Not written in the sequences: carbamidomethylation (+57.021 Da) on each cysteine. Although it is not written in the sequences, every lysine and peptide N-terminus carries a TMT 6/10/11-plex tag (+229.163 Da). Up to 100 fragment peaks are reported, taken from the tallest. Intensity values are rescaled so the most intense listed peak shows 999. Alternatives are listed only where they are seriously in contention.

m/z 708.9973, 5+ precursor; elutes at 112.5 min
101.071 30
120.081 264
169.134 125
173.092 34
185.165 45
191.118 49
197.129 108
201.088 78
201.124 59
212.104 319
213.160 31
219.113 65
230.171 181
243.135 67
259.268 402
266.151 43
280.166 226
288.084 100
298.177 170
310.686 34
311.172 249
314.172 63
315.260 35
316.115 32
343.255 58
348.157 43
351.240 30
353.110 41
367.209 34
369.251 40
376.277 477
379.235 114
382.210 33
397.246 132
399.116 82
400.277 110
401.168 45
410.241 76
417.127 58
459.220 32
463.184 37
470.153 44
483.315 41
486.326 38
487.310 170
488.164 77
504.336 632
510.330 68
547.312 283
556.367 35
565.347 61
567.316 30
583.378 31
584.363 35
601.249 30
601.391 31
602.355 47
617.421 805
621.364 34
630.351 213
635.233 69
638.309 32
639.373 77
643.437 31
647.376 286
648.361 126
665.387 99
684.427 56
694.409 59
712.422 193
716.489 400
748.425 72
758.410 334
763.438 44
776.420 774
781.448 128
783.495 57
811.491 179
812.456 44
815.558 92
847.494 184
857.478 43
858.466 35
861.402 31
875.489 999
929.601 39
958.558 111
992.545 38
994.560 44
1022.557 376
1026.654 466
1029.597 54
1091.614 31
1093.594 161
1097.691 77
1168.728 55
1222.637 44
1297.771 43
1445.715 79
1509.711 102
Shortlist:
- IGM(+15.99)TQVFAENGDLIPVTVIEAAPNVVLQK (probable, 90%)
Precursor error: -5.0 ppm; Bond coverage: 19 of 28; From protein: Large ribosomal subunit protein uL3 (rplC, P42920); Organism: Bacillus subtilis; Measured neutral mass: 3539.950 Da; Residues the ladder does not order: N10-I19
Matched peaks: 376.277: y1 | 504.336: y2 | 617.421: y3 | 716.489: y4 | 815.558: y5 | 929.601: y6 | 1026.654: y7 | 1097.691: y8 | 1168.728: y9 | 1297.771: y10 | 343.255: b1 | 400.277: b2 | 547.312: b3 | 648.361: b4 | 776.420: b5 | 875.489: b6 | 1022.557: b7 | 1093.594: b8 | 1222.637: b9 | 486.326: y2-H2O | 487.310: y2-NH3 | 483.315: b3-CH4SO | 584.363: b4-CH4SO | 630.351: b4-H2O | 712.422: b5-CH4SO | 758.410: b5-H2O | 811.491: b6-CH4SO | 857.478: b6-H2O | 858.466: b6-NH3 | 958.558: b7-CH4SO | 1029.597: b8-CH4SO | 315.260: a1 | 748.425: a5 | 847.494: a6 | 994.560: a7 | 169.134: PV-CO internal | 173.092: AE-CO internal | 185.165: VI-CO internal | 191.118: FA-CO internal | 197.129: PV internal | 201.088: AE internal | 201.124: VT internal | 212.104: PN internal | 213.160: VI internal | 219.113: FA internal | 243.135: IE internal | 280.166: PVT-H2O internal | 298.177: PVT internal | 311.172: PNV internal | 314.172: IEA internal | 348.157: FAE internal | 382.210: APNV internal | 397.246: PVTV internal | 410.241: PNVV internal | 510.330: PVTVI internal | 639.373: PVTVIE internal | 101.071: imm(Q) | 120.081: imm(F) | 230.171: whole tag

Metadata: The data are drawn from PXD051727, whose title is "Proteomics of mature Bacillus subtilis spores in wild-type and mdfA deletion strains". Species: Bacillus subtilis PY79. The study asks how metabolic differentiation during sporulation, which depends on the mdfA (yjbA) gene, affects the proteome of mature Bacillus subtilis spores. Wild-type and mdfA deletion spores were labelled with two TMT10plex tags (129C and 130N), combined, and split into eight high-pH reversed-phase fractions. Sample conditions: strain: PY79; material: mature spores; extract: high pH reversed-phase peptide fraction; fraction: 5. The enzyme used for digestion was trypsin. Measurements were performed with Orbitrap Fusion as the instrument.